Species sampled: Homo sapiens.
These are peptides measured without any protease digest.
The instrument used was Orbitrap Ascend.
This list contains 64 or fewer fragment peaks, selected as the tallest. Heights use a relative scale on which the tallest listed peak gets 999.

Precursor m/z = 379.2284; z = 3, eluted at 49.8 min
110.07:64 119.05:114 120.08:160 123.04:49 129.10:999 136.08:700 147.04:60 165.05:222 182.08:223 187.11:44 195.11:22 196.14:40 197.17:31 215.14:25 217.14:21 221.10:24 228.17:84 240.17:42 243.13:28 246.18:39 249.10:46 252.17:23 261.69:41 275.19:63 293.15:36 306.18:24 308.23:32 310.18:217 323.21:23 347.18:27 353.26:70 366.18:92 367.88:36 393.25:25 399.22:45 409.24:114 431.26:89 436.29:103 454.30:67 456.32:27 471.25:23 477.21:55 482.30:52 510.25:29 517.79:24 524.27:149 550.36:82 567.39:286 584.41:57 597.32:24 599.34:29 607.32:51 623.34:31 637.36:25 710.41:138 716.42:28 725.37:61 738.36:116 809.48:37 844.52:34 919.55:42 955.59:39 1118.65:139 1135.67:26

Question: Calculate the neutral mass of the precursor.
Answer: Neutral mass = 3 × (m/z − 1.00728) = 1134.663 Da.

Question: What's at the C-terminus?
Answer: It is tyrosine (Y).

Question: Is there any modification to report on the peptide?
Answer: No.

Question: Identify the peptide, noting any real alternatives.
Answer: KKIELDVKY
P(correct): 0.99
Also possible: none

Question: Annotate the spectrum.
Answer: b2^2+ 129.10, immonium Y 136.08, y1 182.08, internal-IE-28 215.14, internal-VK 228.17, b2-17 240.17, internal-IE 243.13, y2-17 293.15, y2 310.18, b3-17 353.26, y3 409.24, internal-IELD 471.25, b4-17 482.30, y4 524.27, y5 637.36, b6-17 710.41, b7-17 809.48, prec 1135.67

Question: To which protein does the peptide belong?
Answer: BAR/IMD domain-containing adapter protein 2-like 1 (BAIAP2L1, Q9UHR4), residues 106 to 114.